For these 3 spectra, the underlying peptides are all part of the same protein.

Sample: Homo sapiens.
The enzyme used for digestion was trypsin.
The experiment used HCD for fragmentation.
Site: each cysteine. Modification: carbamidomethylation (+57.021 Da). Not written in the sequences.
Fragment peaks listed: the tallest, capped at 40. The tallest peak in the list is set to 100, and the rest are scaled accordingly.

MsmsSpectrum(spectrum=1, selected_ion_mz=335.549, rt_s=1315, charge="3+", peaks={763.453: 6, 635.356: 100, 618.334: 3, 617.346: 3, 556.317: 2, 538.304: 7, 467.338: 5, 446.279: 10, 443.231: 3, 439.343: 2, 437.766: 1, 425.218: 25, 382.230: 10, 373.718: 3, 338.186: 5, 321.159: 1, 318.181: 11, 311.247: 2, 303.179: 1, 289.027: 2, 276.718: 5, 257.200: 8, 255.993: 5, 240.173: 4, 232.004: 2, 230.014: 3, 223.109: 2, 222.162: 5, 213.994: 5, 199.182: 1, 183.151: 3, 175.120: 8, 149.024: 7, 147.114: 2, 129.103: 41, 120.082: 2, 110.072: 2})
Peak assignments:
ion	m/z
y5	635.356
y3	425.218
y5(2+)	318.181
y6(2+)	382.230
y7(2+)	446.279
KK internal	257.200
y1	175.120
y4	538.304
y6	763.453
y2	338.186
b4	467.338
y6-NH3(2+)	373.718
y5-H2O	617.346
y5-NH3	618.334
a4	439.343
y2-NH3	321.159
y7-NH3(2+)	437.766
Top hit: IKKPLSYR
Confidence: 0.99

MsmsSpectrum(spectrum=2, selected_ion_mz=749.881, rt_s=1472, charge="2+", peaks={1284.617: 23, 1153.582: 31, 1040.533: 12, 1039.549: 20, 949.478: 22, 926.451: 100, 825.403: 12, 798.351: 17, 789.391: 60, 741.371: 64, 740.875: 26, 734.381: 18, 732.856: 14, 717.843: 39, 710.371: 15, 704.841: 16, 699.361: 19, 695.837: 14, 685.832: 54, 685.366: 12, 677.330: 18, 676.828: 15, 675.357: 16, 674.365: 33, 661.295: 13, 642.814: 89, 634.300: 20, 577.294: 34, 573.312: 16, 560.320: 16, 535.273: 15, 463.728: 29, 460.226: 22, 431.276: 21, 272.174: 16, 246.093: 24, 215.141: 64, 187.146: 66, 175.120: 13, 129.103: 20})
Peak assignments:
ion	m/z
y8	926.451
y11(2+)	642.814
a2	187.146
b2	215.141
prec-NH3(2+)	741.371
y7	789.391
y10(2+)	577.294
y6	674.365
y10	1153.582
y8(2+)	463.728
prec-H2O(2+)	740.875
MN internal	246.093
y11	1284.617
b4	460.226
y4	431.276
y1-H2O	129.103
y11-NH3(2+)	634.300
y12(2+)	699.361
b12(2+) isotope	677.330
b5	573.312
y5	560.320
b12(2+)	676.828
b6	710.371
b7	825.403
Top hit: TLMNLHN(+0.98)NEAGRK
Confidence: 0.95
Lower-ranked matches: TLMNLHNN(+0.98)EAGRK - 0.05

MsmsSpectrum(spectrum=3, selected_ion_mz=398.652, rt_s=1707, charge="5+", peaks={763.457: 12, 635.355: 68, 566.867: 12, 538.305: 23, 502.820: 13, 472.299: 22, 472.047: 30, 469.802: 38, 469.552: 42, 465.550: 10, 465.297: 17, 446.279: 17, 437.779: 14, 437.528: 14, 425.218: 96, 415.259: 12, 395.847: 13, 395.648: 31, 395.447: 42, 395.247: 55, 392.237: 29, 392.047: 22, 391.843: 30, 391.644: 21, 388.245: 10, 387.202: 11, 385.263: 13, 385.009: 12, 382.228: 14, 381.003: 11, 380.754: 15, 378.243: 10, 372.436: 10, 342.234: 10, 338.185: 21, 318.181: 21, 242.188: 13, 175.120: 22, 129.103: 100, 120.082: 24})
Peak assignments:
ion	m/z
y3	425.218
y5	635.355
prec-NH3(5+)	395.247
prec-NH3(5+) isotope	395.447
prec-NH3(5+) 2nd isotope	395.648
Imm-F	120.082
y4	538.305
y1	175.120
y2	338.185
y5(2+)	318.181
y7(2+)	446.279
y6(2+)	382.228
prec-NH3(5+) 3rd isotope	395.847
y8(2+)	502.820
LK internal	242.188
y6	763.457
y9(2+)	566.867
y9(3+)	378.243
Top hit: NKRPTFLKIKKPLSYR
Confidence: 0.99

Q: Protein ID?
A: Protein Wnt-7a (WNT7A, O00755).

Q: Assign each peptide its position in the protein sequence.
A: TLMNLHNNEAGRK (178-190), NKRPTFLKIKKPLSYR (246-261), IKKPLSYR (254-261).

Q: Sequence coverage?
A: They cover 29 of 349 residues (8%).